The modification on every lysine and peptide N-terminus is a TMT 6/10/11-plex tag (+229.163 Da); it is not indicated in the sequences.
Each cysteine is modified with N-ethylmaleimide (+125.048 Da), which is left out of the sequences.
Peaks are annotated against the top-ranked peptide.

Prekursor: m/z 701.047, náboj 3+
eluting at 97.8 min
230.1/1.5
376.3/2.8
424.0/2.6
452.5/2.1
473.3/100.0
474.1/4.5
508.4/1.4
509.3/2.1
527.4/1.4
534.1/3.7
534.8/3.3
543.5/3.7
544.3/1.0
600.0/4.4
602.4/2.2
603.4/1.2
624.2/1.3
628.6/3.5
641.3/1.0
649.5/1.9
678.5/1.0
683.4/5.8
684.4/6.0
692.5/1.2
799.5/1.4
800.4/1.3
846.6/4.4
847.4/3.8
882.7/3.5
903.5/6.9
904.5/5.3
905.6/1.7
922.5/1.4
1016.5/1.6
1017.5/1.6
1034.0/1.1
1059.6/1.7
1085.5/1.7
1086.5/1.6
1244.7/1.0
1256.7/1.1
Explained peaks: 424.0 -> y7++; 452.5 -> y8++; 600.0 -> b8++; 628.6 -> b9++; 846.6 -> y7; 882.7 -> b14++; 903.5 -> y8
Putative peptide: EYGLETYLGPLQVAYR (prob. 0.90)
Formula: C95[13C]4H150N21[15N]O28 | Calculated monoisotopic mass: 2100.1094 Da | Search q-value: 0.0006 | Taxon: Mus musculus | Order not shown by the fragments: E1-L8, P10-A14, Y15-R16

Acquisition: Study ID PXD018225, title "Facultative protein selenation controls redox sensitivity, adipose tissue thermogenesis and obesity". organism=Mus musculus. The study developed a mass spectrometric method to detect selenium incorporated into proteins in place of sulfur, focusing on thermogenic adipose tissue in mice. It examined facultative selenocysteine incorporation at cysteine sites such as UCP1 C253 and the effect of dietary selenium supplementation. Digested with trypsin. Tandem mass spectra were obtained on LTQ Orbitrap Velos by means of CID fragmentation. Fragments were measured at unit resolution, so match them within 0.5 m/z.